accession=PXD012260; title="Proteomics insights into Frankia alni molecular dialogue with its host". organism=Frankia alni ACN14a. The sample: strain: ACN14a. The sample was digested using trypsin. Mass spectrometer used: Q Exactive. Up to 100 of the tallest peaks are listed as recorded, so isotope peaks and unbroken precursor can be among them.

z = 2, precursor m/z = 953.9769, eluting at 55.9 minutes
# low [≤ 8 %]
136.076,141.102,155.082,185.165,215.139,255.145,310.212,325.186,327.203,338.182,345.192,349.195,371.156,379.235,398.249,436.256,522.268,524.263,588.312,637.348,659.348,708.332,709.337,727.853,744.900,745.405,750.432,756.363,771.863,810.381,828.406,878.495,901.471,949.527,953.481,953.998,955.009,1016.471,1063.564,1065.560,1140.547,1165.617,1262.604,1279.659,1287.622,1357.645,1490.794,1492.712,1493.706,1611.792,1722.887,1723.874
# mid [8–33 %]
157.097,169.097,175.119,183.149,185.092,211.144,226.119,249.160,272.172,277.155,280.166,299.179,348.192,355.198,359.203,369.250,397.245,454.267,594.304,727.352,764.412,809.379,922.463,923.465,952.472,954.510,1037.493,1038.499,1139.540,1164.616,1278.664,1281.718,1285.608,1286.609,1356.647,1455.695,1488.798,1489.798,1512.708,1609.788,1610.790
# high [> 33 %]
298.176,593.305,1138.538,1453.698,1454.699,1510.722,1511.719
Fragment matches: 175.119 y1, 272.172 y2, 359.203 y3, 522.268 y4, 593.305 y5, 708.332 y6, 809.379 y7, 922.463 y8, 1037.493 y9, 1138.538 y10, 1285.608 y11, 1356.647 y12, 1453.698 y13, 727.352 y13(2+), 1510.722 y14, 1609.788 y15, 185.092 b2, 298.176 b3, 397.245 b4, 454.267 b5, 255.145 y2-NH3, 1492.712 y14-H2O, 280.166 b3-H2O, 379.235 b4-H2O, 436.256 b5-H2O, 157.097 a2, 369.250 a4, 141.102 PA-CO internal, 155.082 GP internal, 169.097 PA internal, 183.149 PL-CO internal, 211.144 PL internal, 215.139 LT internal, 226.119 GPA internal, 310.212 PLV internal, 325.186 VGPA internal, 136.076 imm Y, 299.179 b3 M+1, 398.249 b4 M+1, 594.304 y5 M+1, 709.337 y6 M+1, 727.853 y13(2+) M+1, 810.381 y7 M+1, 923.465 y8 M+1, 1038.499 y9 M+1, 1139.540 y10 M+1, 1140.547 y10 M+2, 1286.609 y11 M+1, 1287.622 y11 M+2, 1357.645 y12 M+1, 1454.699 y13 M+1, 1455.695 y13 M+2, 1493.706 y14-H2O M+1, 1511.719 y14 M+1, 1610.790 y15 M+1, 1611.792 y15 M+2
Top hit: SPLVGPAFTDLTDAYSPR
How sure: 0.99
Also possible: nothing close
Modifications: none
Precursor error: -4.2 ppm